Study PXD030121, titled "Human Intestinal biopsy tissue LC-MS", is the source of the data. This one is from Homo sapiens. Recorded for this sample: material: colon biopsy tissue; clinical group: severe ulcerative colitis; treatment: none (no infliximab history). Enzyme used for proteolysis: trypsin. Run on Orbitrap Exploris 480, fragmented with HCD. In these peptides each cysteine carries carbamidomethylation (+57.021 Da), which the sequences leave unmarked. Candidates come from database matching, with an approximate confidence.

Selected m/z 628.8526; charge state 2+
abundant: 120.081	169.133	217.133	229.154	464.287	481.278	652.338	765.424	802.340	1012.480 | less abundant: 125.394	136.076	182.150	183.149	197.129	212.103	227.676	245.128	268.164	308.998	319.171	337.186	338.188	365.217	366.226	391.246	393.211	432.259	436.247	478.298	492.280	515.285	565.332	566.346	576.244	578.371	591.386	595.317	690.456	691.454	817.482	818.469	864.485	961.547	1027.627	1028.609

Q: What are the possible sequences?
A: [Gln->pyro-Glu]-QLAPVLGYLGSR (99%)

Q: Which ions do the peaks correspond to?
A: y3 (319.171); y4 (432.259); y5 (595.317); y6 (652.338); y7 (765.424); y8 (864.485); y9 (961.547); y9^2 (481.278); b4 (393.211); b5 (492.280); y2-17 (245.128); a2 (197.129); a3 (268.164); a4 (365.217); a5 (464.287); imm. Y (136.076)

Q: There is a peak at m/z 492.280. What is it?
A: You are looking at b5 at m/z 492.280, which corresponds to the first 5 residues (QLAPV), charge 1+.

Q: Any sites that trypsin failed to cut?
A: Missed sites: 0.

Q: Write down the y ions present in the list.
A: y3, y4, y5, y6, y7, y8 and y9.

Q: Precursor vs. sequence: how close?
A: The m/z should be 628.8535 in theory, so the error is -1.5 ppm.